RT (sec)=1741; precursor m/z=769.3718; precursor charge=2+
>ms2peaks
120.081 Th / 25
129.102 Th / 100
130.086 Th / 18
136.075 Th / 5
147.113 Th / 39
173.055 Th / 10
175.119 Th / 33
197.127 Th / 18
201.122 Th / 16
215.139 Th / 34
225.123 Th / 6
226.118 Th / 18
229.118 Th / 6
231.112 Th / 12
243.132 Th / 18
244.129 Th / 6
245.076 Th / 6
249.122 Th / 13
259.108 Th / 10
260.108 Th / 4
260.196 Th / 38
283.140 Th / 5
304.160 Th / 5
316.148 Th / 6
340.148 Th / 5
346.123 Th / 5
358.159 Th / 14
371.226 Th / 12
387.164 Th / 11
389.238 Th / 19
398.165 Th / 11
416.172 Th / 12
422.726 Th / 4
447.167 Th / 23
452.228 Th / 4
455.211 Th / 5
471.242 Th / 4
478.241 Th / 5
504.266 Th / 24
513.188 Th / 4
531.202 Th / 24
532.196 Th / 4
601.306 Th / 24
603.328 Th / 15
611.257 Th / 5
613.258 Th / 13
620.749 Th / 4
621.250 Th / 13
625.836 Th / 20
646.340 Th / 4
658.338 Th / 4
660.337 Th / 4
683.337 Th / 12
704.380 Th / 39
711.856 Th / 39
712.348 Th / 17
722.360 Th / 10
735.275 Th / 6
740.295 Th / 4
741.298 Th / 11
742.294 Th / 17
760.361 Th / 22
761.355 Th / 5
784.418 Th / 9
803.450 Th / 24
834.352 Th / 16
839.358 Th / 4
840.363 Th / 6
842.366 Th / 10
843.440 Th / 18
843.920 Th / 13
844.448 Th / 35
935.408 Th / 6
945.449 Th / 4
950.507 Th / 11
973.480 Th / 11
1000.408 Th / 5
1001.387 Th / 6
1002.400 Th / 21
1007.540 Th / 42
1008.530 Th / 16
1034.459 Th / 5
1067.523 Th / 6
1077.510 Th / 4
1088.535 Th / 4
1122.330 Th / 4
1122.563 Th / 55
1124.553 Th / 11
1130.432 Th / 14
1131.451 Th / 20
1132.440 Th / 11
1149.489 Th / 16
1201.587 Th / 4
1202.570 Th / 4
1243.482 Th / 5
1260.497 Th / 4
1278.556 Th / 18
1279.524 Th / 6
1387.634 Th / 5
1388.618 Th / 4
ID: DGDKDGFVTVDELK - 99%
Monoisotopic mass: 1536.7308 Da | Error: -1.1 ppm | Protein's organism: Homo sapiens | Residues the ladder does not order: none
Peak labels:
120.081 → Imm-F
129.102 → y(1)-H2O
130.086 → y(1)-NH3
147.113 → y(1)
173.055 → b(2)
201.122 → int(VT)
215.139 → int(EL-CO)
225.123 → int(EL-H2O)
243.132 → int(EL)
244.129 → int(DK)
245.076 → int(DE)
260.196 → y(2)
316.148 → int(TVD)
340.148 → int(DEL-H2O)
358.159 → int(DEL)
371.226 → y(3)-H2O
389.238 → y(3)
398.165 → b(4)-H2O
416.172 → b(4)
504.266 → y(4)
513.188 → b(5)-H2O
531.202 → b(5)
603.328 → y(5)
625.836 → y(11)^2+
683.337 → y(12)^2+
704.380 → y(6)
711.856 → y(13)^2+
760.361 → precursor-H2O^2+
803.450 → y(7)
834.352 → b(8)
935.408 → b(9)
950.507 → y(8)
1007.540 → y(9)
1034.459 → b(10)
1122.563 → y(10)
1149.489 → b(11)
1278.556 → b(12)

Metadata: The origin of the sample is Homo sapiens. Sample conditions: run type: fraction series; strain: Hep3B; material: cells; health: hepatocellular carcinoma; method: Q Exactive, data-dependent LC-MS/MS; fraction: fraction 18. How were the ions fragmented? By HCD.